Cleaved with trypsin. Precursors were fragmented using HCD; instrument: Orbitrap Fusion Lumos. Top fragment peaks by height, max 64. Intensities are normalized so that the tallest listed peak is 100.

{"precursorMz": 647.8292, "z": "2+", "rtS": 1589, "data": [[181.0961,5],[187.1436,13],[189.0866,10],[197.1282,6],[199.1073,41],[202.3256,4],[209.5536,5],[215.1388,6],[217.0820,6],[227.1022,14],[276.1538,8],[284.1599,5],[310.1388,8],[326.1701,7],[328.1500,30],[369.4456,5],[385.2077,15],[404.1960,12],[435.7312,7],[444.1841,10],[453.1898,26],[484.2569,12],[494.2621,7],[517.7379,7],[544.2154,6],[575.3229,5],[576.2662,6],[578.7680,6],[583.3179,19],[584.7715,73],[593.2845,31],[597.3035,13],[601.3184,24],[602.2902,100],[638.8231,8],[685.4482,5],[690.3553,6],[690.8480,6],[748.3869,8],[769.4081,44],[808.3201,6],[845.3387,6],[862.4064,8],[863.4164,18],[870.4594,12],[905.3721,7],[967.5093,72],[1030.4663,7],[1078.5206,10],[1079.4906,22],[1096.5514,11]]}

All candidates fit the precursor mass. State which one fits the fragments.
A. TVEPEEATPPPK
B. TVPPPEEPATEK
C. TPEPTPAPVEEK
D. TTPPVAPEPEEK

Candidate C. Matched b and y fragment ions: 1 for A, 2 for B, 12 for C and 2 for D.

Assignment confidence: firm
Annotation:
mz,ion
181.0961,b2-H2O
197.1282,int. PV
199.1073,b2
227.1022,int. PE
276.1538,y2
310.1388,b3-H2O
326.1701,int. PVE
328.1500,b3
385.2077,y7++
435.7312,y8++
484.2569,y9++
494.2621,int. PAPVE
597.3035,y11++
601.3184,y5
638.8231,precursor-H2O++
769.4081,y7
870.4594,y8
967.5093,y9
1096.5514,y10